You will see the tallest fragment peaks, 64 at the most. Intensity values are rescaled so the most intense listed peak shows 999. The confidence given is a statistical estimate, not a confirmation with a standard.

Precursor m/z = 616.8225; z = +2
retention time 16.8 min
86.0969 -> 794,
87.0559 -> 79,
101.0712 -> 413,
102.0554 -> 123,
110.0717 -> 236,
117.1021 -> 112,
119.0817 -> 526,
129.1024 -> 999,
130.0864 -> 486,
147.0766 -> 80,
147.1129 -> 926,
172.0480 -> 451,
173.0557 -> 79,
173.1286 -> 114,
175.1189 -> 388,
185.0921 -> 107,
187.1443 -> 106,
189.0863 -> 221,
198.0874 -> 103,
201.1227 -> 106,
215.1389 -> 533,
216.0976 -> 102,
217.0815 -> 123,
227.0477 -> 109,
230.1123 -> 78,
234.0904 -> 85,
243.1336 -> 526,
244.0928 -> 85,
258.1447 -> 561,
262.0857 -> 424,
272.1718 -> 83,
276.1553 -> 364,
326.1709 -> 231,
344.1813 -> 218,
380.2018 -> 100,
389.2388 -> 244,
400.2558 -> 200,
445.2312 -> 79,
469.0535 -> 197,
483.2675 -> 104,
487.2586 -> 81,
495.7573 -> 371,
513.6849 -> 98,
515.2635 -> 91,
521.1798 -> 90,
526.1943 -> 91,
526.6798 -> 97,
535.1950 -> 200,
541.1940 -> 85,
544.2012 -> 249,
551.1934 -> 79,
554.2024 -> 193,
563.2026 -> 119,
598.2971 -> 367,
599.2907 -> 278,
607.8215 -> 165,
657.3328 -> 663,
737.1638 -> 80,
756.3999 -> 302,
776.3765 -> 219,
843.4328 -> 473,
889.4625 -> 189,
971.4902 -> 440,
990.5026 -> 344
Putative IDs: {"LETLEKENEK": 0.99}
Molecular formula: C52H89N13O21
Explained intensity: 44%
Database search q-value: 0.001
Observed mass: 1231.630 Da
Labelled peaks:
m/z 129.1024: y1-H2O+
m/z 147.1129: y1+
m/z 86.0969: Imm-L/I
m/z 258.1447: y2-H2O+
m/z 215.1389: a2+
m/z 243.1336: b2+
m/z 130.0864: y1-NH3+
m/z 495.7573: y8++
m/z 276.1553: y2+
m/z 990.5026: y8+
m/z 326.1709: b3-H2O+
m/z 776.3765: y6+
m/z 344.1813: b3+
m/z 889.4625: y7+
m/z 607.8215: p-H2O++
m/z 102.0554: Imm-E
m/z 87.0559: Imm-N
m/z 445.2312: y7++

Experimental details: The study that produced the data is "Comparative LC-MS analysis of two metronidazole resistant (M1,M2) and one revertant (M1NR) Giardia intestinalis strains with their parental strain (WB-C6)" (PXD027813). Sample species: Giardia lamblia ATCC 50803. Sample conditions: material: trophozoite cells; medium: TYI-S-33; strain: WB-C6; genotype: parental, metronidazole sensitive. Protease for the digest: trypsin. Peptides were fragmented with HCD and the spectra were recorded on Q Exactive Plus.